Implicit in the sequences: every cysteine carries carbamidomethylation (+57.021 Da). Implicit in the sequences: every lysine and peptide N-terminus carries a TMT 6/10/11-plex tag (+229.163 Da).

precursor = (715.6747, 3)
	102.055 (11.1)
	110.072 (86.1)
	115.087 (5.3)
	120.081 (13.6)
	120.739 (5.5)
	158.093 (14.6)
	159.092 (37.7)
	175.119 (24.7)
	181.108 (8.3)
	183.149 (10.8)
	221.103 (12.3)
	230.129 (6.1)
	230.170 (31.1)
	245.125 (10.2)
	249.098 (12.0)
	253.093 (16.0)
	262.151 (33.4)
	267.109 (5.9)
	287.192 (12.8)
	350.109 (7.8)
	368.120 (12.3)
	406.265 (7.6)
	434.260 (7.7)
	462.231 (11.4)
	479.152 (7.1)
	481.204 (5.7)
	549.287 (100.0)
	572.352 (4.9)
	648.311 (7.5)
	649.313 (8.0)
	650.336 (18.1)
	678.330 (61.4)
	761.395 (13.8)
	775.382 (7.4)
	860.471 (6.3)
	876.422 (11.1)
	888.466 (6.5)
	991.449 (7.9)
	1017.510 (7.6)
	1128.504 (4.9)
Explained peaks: immonium E at 102.055, immonium H at 110.072, immonium F at 120.081, y1-NH3 at 158.093, immonium W at 159.092, y1 at 175.119, tag ion at 230.170, y2-NH3 at 245.125, internal EH-H2O at 249.098, internal HD at 253.093, y2 at 262.151, internal EH at 267.109, b1 at 287.192, internal HDD at 368.120, a2 at 406.265, b2 at 434.260, y4 at 462.231, internal HDDL at 481.204, b3 at 549.287, y5 at 648.311, a4 at 650.336, b4 at 678.330, y6 at 761.395, b5 at 775.382, a6 at 860.471, y7 at 876.422, b6 at 888.466, y8 at 991.449, b7 at 1017.510, y9 at 1128.504
First choice: GFDEPLEHDDLWAESR
ID confidence: near certain
Elemental formula: C92[13C]4H138N23[15N]O32 | Calculated mass: 2144.0014 Da | Matched intensity: 89% | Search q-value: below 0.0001 | From protein: Mediator of RNA polymerase II transcription subunit 27 (MED27, Q9VNG0) | Neutral mass: 2144.002 Da

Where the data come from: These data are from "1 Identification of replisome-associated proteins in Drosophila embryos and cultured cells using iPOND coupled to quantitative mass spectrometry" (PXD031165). The sample under study is from Drosophila melanogaster. EdU pulse (about 10 min) or thymidine chase (30 min), formaldehyde fixation, click biotinylation, streptavidin capture; trypsin digestion, TMT10plex labelling, MudPIT LC-MS/MS on Exploris 480 (embryos) or Q Exactive HF (S2 cells), Proteome Discoverer search results. Sample details: material: whole embryos; time: 3-5 h after egg laying (post-MZT); extract: iPOND streptavidin pull-down of EdU-labelled nascent chromatin; multiplexed conditions: EdU pulse and thymidine chase replicates. Peptides were produced with trypsin as the protease. Fragmentation by HCD.